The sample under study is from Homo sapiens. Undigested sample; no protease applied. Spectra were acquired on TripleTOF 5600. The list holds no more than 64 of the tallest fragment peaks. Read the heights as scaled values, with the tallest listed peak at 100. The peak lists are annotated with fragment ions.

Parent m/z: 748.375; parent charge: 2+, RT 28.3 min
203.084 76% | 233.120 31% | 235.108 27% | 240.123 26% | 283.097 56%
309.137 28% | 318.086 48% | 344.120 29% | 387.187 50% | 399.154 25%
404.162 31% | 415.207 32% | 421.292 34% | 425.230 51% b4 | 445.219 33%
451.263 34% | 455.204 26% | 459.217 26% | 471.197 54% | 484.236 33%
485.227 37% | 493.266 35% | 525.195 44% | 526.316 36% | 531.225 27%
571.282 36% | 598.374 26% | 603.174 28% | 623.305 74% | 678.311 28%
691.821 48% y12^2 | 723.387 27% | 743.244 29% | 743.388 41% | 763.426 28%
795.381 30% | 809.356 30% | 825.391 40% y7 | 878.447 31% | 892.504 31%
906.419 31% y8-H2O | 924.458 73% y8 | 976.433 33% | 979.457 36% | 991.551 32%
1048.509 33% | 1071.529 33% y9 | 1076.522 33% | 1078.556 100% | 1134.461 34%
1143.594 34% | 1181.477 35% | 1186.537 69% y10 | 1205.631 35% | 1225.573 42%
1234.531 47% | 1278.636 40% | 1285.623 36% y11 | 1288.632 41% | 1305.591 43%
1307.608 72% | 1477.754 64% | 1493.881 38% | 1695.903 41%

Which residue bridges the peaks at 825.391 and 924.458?
Measured gap 99.067 versus residue mass 99.068: a match to valine (V).

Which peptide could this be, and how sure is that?
LPVDFVTADKFDE
Conf.: firm, 99%